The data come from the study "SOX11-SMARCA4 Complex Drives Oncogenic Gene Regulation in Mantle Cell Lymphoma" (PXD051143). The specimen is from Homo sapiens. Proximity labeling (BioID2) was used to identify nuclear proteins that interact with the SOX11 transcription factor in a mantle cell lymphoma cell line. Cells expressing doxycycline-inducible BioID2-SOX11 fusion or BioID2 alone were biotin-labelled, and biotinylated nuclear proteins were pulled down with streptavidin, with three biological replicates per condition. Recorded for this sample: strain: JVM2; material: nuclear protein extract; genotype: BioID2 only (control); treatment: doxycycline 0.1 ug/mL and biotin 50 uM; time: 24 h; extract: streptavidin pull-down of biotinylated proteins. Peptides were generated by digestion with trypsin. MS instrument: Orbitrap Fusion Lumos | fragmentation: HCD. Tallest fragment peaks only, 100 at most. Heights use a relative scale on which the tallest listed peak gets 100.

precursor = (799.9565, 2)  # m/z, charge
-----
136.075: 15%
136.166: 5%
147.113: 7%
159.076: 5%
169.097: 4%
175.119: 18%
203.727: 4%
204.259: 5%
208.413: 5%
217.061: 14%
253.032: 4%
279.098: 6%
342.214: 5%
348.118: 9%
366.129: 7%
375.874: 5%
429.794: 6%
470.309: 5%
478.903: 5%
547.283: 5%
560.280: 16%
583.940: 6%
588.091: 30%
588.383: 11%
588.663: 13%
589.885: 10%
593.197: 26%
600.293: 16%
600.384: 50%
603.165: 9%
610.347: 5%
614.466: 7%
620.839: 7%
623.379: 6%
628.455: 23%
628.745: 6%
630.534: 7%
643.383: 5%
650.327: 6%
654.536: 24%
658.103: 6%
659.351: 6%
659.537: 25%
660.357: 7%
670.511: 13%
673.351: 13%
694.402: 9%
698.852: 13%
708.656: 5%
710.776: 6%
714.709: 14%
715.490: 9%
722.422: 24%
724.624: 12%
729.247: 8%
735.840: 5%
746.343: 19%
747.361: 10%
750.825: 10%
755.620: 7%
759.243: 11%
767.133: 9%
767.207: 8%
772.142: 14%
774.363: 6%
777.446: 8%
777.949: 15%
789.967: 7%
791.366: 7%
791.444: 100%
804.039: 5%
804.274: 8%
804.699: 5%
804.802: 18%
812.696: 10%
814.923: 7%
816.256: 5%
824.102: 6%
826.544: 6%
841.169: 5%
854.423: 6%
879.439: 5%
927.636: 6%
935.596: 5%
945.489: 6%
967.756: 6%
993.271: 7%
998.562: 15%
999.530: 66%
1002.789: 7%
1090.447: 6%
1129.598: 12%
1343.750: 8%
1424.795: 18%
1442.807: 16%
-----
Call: RVTIMPK[+58.0055]DIQLAR
Certainty: favoured
Measured neutral mass: 1597.898 Da
Identified fragments: precursor-NH3++ 791.444, b8+ 999.530, y5+ 600.384, y1+ 175.119, b12+ 1424.795, y12+ 1442.807, y8+ 998.562, y9+ 1129.598, b10++ 620.839, b4+ 470.309, y3-NH3+ 342.214